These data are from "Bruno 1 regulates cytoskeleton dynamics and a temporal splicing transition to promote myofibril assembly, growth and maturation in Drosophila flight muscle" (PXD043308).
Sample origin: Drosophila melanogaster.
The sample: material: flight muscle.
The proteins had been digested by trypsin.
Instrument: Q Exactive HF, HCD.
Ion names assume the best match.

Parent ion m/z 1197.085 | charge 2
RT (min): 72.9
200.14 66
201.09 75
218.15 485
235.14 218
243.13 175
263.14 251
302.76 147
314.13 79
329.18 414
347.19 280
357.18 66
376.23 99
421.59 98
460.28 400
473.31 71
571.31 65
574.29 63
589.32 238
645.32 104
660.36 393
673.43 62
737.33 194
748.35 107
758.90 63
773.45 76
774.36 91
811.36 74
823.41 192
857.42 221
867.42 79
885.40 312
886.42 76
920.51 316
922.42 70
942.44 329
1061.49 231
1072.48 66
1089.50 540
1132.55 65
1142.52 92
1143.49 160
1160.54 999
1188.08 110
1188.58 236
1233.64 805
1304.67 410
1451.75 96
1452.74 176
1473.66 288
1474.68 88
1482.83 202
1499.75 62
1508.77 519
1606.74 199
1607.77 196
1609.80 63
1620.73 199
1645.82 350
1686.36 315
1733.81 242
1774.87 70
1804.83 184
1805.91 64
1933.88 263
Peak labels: 218.15: y2; 347.19: y3; 460.28: y4; 589.32: y5; 660.36: y6; 773.45: y7; 920.51: y8; 1233.64: y11; 1304.67: y12; 1451.75: y13; 1508.77: y14; 1645.82: y15; 823.41: y15++; 1774.87: y16; 263.14: b2; 376.23: b3; 748.35: b6; 885.40: b7; 942.44: b8; 1089.50: b9; 1160.54: b10; 1473.66: b13; 737.33: b13++; 1620.73: b14; 1733.81: b15; 867.42: b15++; 1804.83: b16; 1933.88: b17; 200.14: y2-H2O; 329.18: y3-H2O; 571.31: y5-H2O; 1072.48: b9-NH3; 1142.52: b10-H2O; 1143.49: b10-NH3; 235.14: a2; 857.42: a7; 1188.08: parent-H2O++; 1188.58: parent-NH3++; 201.09: internal AE; 243.13: internal LE; 314.13: internal PTD; 357.18: internal LEN; 574.29: internal PTDFL; 645.32: internal PTDFLA
Best hit: VYLENEHGFAPTDFLAEIEAK
Assignment confidence: very strong
Modified residues: none
Elemental formula: C110H161N25O35
Theoretical neutral mass: 2392.1587 Da
Explained intensity: 82%
Protein's organism: Drosophila melanogaster
Precursor neutral mass: 2392.155 Da
Residues the ladder does not order: V1-Y2, E4-N5, P11-D13, A20-K21